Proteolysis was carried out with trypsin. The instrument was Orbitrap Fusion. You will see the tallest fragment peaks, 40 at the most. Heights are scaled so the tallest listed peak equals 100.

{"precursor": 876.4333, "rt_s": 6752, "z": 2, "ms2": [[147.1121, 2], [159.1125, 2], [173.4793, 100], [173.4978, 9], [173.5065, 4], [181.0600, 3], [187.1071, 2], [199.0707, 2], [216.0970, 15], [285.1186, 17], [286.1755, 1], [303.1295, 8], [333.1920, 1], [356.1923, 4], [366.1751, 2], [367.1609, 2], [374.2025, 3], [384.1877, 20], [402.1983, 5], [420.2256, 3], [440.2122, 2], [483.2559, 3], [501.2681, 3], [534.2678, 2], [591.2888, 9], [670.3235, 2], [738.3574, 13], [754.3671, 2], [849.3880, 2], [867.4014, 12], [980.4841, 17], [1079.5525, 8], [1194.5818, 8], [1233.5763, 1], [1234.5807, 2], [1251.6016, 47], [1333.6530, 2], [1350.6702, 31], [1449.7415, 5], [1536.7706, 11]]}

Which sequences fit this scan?
SQSVVGDVLEFGNSWK
Conf.: 0.99

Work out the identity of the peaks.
[(1251.6016, "y11"), (1350.6702, "y12"), (384.1877, "b4-H2O"), (980.4841, "y8"), (285.1186, "b3-H2O"), (216.0970, "b2"), (738.3574, "y6"), (867.4014, "y7"), (1536.7706, "y14"), (591.2888, "y5"), (1079.5525, "y9"), (303.1295, "b3"), (1194.5818, "y10"), (1449.7415, "y13"), (402.1983, "b4"), (483.2559, "b5-H2O"), (501.2681, "b5"), (420.2256, "y3"), (374.2025, "a4"), (187.1071, "int. SV"), (534.2678, "y4"), (1333.6530, "y12-NH3"), (1234.5807, "y11-NH3"), (159.1125, "int. SV-CO"), (849.3880, "y7-H2O"), (147.1121, "y1"), (199.0707, "b2-NH3"), (754.3671, "b8-H2O"), (286.1755, "int. SVV"), (333.1920, "y2")]

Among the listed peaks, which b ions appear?
b2, b3, b4 and b5.

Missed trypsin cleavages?
Missed sites: 0.

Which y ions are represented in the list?
y1, y2, y3, y4, y5, y6, y7, y8, y9, y10, y11, y12, y13 and y14.

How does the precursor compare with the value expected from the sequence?
The deviation from the calculated m/z of 876.4336 is -0.3 ppm.